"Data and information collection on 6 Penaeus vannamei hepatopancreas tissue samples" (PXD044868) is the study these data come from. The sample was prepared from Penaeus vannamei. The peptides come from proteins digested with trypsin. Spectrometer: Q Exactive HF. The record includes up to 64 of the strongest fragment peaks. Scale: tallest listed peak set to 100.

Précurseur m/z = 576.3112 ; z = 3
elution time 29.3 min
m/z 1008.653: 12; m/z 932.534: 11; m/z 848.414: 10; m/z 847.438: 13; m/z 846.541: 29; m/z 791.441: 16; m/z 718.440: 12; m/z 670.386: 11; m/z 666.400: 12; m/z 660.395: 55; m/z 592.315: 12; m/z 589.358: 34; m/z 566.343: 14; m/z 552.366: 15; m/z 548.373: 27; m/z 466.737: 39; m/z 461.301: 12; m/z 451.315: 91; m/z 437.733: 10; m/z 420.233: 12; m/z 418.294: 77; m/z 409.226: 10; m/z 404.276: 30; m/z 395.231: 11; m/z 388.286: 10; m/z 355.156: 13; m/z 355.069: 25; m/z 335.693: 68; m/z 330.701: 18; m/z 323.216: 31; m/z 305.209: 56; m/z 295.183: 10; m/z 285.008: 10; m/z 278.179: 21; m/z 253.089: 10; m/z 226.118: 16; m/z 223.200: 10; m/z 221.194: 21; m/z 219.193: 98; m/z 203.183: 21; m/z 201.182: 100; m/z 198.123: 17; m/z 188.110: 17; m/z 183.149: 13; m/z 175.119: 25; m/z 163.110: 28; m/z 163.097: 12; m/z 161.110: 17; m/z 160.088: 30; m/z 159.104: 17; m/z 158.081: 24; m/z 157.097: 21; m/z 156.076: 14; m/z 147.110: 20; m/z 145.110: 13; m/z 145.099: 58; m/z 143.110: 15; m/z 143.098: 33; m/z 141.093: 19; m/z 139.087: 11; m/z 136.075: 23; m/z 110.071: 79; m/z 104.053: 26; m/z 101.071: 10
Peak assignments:
  451.315 y1
  552.366 y2
  666.400 y3
  418.294 b1
  278.179 b2²⁺
  335.693 b3²⁺
  409.226 b4²⁺
  466.737 b5²⁺
  110.071 imm(H)
  305.209 intact tag
Peptide candidates:
1. [+304.2054]-LHDFDENTK[+304.2054] | 0.99
Molecular formula: C62[13C]14H119N19[15N]2O24; Share of listed intensity explained: 28%; Bond coverage: 8 of 8; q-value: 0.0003; Neutral mass: 1725.912 Da; Residues whose order the peaks leave open: none